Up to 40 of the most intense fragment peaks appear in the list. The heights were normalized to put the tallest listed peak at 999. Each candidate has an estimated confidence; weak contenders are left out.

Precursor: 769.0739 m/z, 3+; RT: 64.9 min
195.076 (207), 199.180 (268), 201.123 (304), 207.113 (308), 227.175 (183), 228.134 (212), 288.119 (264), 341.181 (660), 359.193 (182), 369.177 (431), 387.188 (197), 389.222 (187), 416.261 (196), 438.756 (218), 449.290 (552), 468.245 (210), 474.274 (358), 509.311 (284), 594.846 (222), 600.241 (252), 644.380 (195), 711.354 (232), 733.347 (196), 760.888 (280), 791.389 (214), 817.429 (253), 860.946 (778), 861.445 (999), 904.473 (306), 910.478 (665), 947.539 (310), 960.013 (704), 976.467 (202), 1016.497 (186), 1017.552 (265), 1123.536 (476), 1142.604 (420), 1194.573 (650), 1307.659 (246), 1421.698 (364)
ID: ETGVVVSLVNLAFDKSDDQLR
Confidence: 99%
Modifications: none; Precursor mass error: +1.6 ppm; Explained intensity: 59%; Backbone bonds with an ion: 14 of 20; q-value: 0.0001; Source protein: Putative hydroxypyruvate isomerase (Gip, P36951); Observed mass: 2304.200 Da; Residues the ladder does not order: E1-G3, S16-D18, Q19-R21
Labelled peaks: y7 = 861.445, y15++ = 860.946, y17++ = 960.013, y16++ = 910.478, y10 = 1194.573, y9 = 1123.536, b4-H2O = 369.177, y12 = 1421.698, SL internal = 201.123, y13++ = 760.888, b3 = 288.119, y14++ = 817.429, y11 = 1307.659, y12++ = 711.354, NL internal = 228.134, b5-H2O = 468.245, y8 = 976.467, b4 = 387.188, y3 = 416.261, y6 = 733.347, a4 = 359.193

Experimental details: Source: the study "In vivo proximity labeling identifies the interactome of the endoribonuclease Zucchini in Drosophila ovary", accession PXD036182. The sample was taken from Drosophila melanogaster. Recorded for this sample: material: ovary; genotype: transgenic Zucchini-TurboID; treatment: bait: Zucchini-TurboID; extract: streptavidin-enriched biotinylated peptides. Enzyme: trypsin. Spectra from Orbitrap Eclipse, fragmentation method HCD.